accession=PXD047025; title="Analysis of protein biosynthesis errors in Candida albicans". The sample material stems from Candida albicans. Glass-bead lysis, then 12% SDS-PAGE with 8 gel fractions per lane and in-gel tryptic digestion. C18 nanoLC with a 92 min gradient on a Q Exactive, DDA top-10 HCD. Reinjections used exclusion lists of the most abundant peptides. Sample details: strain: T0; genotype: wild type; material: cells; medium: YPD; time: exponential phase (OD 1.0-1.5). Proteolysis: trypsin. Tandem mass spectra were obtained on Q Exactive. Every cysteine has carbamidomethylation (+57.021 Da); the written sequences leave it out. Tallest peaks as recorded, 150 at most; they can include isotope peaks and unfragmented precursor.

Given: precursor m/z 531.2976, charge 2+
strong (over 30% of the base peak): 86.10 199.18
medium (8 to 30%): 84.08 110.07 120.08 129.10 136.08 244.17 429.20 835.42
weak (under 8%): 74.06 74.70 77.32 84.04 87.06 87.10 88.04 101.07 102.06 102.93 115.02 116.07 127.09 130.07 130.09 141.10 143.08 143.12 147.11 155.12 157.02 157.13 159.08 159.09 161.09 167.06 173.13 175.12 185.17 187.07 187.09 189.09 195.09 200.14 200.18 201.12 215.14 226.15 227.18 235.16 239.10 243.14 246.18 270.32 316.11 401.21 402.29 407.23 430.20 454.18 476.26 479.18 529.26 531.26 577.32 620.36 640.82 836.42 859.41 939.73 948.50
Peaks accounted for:
y1 +K 147.11
y2 +P 244.17
y3 +Y 407.23
y7 835.42
y8 +L 948.50
b2 +IL 227.18
y1-H2O 129.10
y1-NH3 130.09
y2-H2O 226.15
a2 199.18
internal GE 187.07
internal EL-CO 215.14
internal EL 243.14
internal GEE 316.11
internal LGEE 429.20
immonium E-H2O 84.04
immonium K-NH3 84.08
immonium L/I 86.10
immonium E 102.06
immonium Y 136.08
immonium L/I+i 87.10
a2+i 200.18
internal LGEE+i 430.20
y7+i 836.42
Proposed sequence: ILGEELYPK (near certain)
Formula: C50H80N10O15 | Calculated monoisotopic mass: 1060.5805 Da | Explained intensity: 70% | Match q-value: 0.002 | Source protein: Polyadenylate-binding protein, cytoplasmic and nuclear (PAB1, Q5AI15) | Observed mass: 1060.581 Da | Residues the ladder does not order: G3-L6